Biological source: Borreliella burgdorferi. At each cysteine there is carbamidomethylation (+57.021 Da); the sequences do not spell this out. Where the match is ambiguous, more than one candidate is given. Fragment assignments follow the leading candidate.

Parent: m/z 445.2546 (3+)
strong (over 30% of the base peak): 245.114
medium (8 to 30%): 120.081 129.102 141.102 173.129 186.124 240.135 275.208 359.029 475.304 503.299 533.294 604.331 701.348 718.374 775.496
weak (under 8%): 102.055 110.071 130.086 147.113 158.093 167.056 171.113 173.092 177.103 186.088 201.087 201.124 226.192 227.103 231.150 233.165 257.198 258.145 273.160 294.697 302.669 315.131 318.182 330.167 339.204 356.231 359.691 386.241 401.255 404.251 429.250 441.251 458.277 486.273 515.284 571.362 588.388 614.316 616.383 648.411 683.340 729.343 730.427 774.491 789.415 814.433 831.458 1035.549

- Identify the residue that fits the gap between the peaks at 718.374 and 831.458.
  With a residue mass of 113.084, leucine or isoleucine (L/I) matches the gap of 113.084.

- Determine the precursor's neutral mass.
  1332.742 Da, which is the difference m/z − 1.00728 multiplied by 3.

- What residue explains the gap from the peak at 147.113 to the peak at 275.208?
  Delta = 128.095; match: lysine (K) (residue mass 128.095).

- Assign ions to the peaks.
  147.113 -> y1 | 275.208 -> y2 | 503.299 -> y4 | 616.383 -> y5 | 401.255 -> y7^2 | 718.374 -> b6 | 359.691 -> b6^2 | 831.458 -> b7 | 129.102 -> y1-18 | 130.086 -> y1-17 | 257.198 -> y2-18 | 486.273 -> y4-17 | 701.348 -> b6-17 | 814.433 -> b7-17 | 356.231 -> int KIN

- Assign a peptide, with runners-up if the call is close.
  {"(ac)-YDVIGKINNKK": "99%"}

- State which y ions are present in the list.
  y1, y2, y4, y5 and y7.

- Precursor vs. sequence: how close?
  Taking 445.2540 as the calculated m/z, the error equals +1.4 ppm.